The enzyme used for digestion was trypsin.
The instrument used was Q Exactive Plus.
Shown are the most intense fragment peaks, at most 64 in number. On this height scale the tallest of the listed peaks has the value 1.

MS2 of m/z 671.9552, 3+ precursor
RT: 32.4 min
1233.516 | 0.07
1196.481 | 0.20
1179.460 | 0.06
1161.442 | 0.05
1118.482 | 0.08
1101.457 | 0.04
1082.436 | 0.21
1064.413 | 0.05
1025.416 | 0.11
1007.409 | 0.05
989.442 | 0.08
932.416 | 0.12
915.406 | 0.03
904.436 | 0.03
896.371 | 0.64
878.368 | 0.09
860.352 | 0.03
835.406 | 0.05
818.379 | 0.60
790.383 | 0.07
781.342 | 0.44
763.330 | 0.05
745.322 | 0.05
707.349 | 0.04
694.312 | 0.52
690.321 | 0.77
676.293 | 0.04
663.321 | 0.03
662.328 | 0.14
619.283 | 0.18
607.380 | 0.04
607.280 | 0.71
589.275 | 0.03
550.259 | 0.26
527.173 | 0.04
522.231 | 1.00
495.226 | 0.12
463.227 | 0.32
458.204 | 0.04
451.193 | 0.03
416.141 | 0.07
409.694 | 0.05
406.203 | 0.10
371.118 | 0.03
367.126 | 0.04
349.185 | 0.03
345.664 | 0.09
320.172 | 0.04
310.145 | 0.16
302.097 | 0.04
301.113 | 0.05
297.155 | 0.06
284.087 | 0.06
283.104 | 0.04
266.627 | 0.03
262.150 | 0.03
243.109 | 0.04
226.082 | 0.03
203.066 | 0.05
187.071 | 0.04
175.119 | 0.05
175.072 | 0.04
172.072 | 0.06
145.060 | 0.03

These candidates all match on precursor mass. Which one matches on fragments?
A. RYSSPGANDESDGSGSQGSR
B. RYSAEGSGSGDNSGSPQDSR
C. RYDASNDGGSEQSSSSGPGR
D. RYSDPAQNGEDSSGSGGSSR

Answer D: RYSDPAQNGEDSSGSGGSSR. The b and y ion matches total 3 for A, 4 for B, 2 for C and 26 for D.

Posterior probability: 99%
Assigned peaks: 145.060 [internal-SG], 172.072 [internal-NG], 175.072 [internal-SS], 175.119 [y1], 187.071 [internal-GE], 203.066 [internal-SD], 243.109 [internal-QN], 262.150 [y2], 266.627 [y6-H2O^2], 283.104 [internal-NGE-H2O], 284.087 [internal-GED-H2O], 297.155 [internal-PAQ], 301.113 [internal-NGE], 302.097 [internal-GED], 310.145 [b5^2], 320.172 [b2], 345.664 [b6^2], 349.185 [y3], 406.203 [y4], 409.694 [b7^2], 416.141 [internal-NGED], 458.204 [b8-NH3^2], 463.227 [y5], 495.226 [b9^2], 522.231 [b4], 550.259 [y6], 589.275 [y7-H2O], 607.280 [y7], 619.283 [b5], 662.328 [a6], 690.321 [b6], 694.312 [y8], 763.330 [y9-H2O], 781.342 [y9], 790.383 [a7], 818.379 [b7], 878.368 [y10-H2O], 896.371 [y10], 932.416 [b8], 989.442 [b9], 1007.409 [y11-H2O], 1025.416 [y11], 1082.436 [y12], 1101.457 [b10-NH3], 1118.482 [b10], 1179.460 [y13-NH3], 1196.481 [y13], 1233.516 [b11]